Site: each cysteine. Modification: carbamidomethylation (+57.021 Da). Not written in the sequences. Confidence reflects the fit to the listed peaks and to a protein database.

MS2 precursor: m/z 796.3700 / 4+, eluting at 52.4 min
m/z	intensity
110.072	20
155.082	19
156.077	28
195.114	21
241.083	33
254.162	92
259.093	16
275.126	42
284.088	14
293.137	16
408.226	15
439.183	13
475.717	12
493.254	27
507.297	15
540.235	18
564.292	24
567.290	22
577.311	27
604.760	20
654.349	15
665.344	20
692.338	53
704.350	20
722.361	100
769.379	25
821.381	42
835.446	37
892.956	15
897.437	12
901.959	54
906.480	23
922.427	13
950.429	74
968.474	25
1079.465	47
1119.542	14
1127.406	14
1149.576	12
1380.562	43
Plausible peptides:
  RPPPEDEEEEGDPGLGTVEDQALGTASLHH: 99%
Modified residues: none
Matched intensity: 85%
Protein match: Potassium voltage-gated channel subfamily A member 5 (KCNA5, P22460)
Peak labels: 156.077 is y1; 293.137 is y2; 493.254 is y4; 564.292 is y5; 665.344 is y6; 722.361 is y7; 835.446 is y8; 906.480 is y9; 1149.576 is y11; 901.959 is y18²⁺; 254.162 is b2; 577.311 is b5; 692.338 is b6; 821.381 is b7; 950.429 is b8; 475.717 is b8²⁺; 1079.465 is b9; 540.235 is b9²⁺; 604.760 is b10²⁺; 1380.562 is b12; 275.126 is y2-H2O; 704.350 is y7-H2O; 892.956 is y18-H2O²⁺; 922.427 is a8; 155.082 is int. PG; 195.114 is int. PP; 241.083 is int. EE-H2O; 259.093 is int. EE; 439.183 is int. PPED; 110.072 is immonium H

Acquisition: The sample was obtained from Homo sapiens. Peptide fragmentation: HCD.